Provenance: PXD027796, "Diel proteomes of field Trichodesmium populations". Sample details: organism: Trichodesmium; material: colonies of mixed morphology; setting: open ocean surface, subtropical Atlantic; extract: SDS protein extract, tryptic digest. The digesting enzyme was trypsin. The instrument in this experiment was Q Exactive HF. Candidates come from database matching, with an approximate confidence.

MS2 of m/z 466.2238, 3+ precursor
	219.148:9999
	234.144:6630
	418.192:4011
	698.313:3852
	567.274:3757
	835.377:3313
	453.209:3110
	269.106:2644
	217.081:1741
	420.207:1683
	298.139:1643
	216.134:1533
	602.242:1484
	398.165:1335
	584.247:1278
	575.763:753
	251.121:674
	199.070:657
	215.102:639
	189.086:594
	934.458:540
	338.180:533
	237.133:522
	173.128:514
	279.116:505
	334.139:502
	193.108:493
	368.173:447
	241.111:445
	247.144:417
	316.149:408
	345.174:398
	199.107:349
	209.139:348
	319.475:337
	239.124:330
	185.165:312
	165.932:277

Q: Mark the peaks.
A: y2+ at 234.144; y4+ at 420.207; y5+ at 567.274; y6+ at 698.313; y7+ at 835.377; y7++ at 418.192; y8+ at 934.458; y10++ at 575.763; b2+ at 247.144; y2-H2O+ at 216.134; y3-H2O+ at 345.174; a2+ at 219.148; DT-CO internal at 189.086; DT-H2O internal at 199.070; VH-CO internal at 209.139; VD internal at 215.102; DT internal at 217.081; VH internal at 237.133; HM-CO internal at 241.111; MF-CO internal at 251.121; HM internal at 269.106; MF internal at 279.116; VDT-H2O internal at 298.139; VDT internal at 316.149; FGE internal at 334.139; TVH internal at 338.180; VHM internal at 368.173; DTVH internal at 453.209

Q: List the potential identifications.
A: {"FVDTVHMFGESK": "99%"}

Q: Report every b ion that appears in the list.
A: b2.

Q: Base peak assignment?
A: m/z 219.148 is due to a2+, that is, the first 2 residues (FV), charge 1+, minus CO.